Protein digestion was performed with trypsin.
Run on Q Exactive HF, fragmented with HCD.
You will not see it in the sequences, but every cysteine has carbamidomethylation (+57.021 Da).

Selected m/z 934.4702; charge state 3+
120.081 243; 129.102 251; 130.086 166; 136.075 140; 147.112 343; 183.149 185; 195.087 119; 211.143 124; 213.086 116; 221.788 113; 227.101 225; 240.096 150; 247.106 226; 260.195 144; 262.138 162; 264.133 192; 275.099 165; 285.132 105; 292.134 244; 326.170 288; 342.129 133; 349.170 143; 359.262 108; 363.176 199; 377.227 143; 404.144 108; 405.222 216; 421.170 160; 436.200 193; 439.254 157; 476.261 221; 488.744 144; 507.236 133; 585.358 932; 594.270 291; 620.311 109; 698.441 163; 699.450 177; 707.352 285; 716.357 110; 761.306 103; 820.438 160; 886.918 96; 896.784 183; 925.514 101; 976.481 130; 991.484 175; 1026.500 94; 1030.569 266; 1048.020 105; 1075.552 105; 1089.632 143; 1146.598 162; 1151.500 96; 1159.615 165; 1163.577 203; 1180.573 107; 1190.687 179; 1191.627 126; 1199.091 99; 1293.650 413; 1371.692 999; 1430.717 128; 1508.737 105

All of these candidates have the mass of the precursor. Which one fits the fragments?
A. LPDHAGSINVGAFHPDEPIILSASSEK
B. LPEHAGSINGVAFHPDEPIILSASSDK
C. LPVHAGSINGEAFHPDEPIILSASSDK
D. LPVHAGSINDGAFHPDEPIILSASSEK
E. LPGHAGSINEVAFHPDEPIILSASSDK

Final answer: E, LPGHAGSINEVAFHPDEPIILSASSDK.

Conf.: secure, 99%
Peaks accounted for: imm(F) = 120.081, y1-H2O = 129.102, y1-NH3 = 130.086, y1 = 147.112, a2 = 183.149, int(GH) = 195.087, b2 = 211.143, int(PD) = 213.086, int(EP) = 227.101, y2 = 262.138, int(FH) = 285.132, int(PDE) = 342.129, y3 = 349.170, int(PGHA) = 363.176, a4 = 377.227, b4 = 405.222, y4 = 436.200, b5 = 476.261, b10++ = 488.744, y5 = 507.236, y6 = 594.270, b7 = 620.311, y7 = 707.352, y8 = 820.438, b10 = 976.481, b19++ = 991.484, y19-NH3++ = 1026.500, y10 = 1030.569, b20++ = 1048.020, b11 = 1075.552, y11 = 1159.615, y22++ = 1163.577, y23++ = 1199.091, b13 = 1293.650, y13 = 1371.692, b14 = 1430.717, y14 = 1508.737